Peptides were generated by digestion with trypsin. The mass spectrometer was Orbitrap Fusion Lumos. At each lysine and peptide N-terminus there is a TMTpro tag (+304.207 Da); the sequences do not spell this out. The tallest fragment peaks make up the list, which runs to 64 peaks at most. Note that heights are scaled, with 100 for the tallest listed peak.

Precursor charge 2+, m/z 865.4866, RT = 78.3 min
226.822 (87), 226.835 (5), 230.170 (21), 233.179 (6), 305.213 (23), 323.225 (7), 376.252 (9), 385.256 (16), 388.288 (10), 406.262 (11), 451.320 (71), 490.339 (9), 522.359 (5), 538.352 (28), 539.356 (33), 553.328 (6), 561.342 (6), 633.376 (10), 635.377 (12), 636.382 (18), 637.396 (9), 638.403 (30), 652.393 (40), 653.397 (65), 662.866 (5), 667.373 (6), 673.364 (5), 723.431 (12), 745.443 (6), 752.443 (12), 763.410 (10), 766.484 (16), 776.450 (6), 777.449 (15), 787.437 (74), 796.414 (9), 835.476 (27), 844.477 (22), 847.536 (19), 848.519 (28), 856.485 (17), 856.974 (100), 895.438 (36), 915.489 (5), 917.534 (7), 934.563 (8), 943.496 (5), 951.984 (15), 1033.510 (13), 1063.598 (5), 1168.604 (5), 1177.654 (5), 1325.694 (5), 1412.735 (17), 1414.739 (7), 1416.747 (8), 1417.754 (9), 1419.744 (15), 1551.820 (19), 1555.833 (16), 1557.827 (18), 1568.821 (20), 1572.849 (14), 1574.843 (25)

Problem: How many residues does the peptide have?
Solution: Length: 11 residues.

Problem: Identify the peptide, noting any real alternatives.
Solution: TFNEFFVRPLR
P(correct): 99%
Next best: -

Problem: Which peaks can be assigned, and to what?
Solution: {"856.974": "parent-NH3^2+", "305.213": "tag ion", "856.485": "parent-H2O^2+", "385.256": "y3", "406.262": "b1", "796.414": "b4", "934.563": "y7", "917.534": "y7-NH3", "667.373": "b3", "553.328": "b2", "915.489": "a5", "943.496": "b5", "662.866": "y10^2+", "673.364": "b8^2+", "1177.654": "y9", "1063.598": "y8"}

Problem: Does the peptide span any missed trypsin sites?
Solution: No missed cleavages.

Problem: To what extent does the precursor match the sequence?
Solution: The calculated value is m/z 865.4891, and the resulting error is -2.9 ppm.

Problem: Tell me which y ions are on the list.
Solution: y3, y7, y8, y9 and y10.